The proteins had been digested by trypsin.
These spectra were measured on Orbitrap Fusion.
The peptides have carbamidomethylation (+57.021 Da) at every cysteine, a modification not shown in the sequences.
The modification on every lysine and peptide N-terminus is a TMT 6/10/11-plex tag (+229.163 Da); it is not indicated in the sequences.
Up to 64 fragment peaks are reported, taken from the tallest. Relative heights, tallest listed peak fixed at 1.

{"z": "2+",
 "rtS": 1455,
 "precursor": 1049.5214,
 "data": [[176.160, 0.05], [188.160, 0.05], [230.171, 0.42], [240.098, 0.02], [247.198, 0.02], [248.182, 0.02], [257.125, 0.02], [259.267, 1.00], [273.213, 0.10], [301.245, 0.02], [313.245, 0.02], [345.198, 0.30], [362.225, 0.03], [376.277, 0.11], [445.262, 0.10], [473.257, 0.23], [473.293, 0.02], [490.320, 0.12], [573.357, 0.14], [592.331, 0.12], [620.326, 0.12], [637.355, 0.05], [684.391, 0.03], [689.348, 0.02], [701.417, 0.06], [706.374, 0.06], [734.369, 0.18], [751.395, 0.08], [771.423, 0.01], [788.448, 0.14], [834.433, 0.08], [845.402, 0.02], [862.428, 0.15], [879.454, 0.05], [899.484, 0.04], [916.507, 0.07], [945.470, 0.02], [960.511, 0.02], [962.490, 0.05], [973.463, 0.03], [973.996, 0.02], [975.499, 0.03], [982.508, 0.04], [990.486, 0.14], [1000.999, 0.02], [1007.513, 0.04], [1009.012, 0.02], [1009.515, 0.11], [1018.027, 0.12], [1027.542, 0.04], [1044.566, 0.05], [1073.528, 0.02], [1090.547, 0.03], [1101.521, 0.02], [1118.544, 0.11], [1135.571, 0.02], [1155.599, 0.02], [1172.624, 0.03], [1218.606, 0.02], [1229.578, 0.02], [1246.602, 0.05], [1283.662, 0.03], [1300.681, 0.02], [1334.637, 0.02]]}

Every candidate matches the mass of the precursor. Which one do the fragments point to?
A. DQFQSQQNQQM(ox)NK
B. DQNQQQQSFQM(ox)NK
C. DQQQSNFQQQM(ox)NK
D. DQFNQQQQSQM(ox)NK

The answer is D, DQFNQQQQSQM(ox)NK. b and y ions matched to peaks: 8 for A, 5 for B, 5 for C and 11 for D.

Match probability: 99%
Peak labels: 230.171 intact tag, 345.198 b1, 376.277 y1, 445.262 a2, 473.257 b2, 473.293 y2-NH3, 490.320 y2, 573.357 y3-CH4SO, 592.331 a3, 620.326 b3, 637.355 y3, 701.417 y4-CH4SO, 706.374 a4, 734.369 b4, 788.448 y5-CH4SO, 834.433 y5-H2O, 845.402 b5-NH3, 862.428 b5, 916.507 y6-CH4SO, 962.490 y6-H2O, 973.463 b6-NH3, 990.486 b6, 1044.566 y7-CH4SO, 1090.547 y7-H2O, 1101.521 b7-NH3, 1118.544 b7, 1172.624 y8-CH4SO, 1218.606 y8-H2O, 1229.578 b8-NH3, 1246.602 b8, 1300.681 y9-CH4SO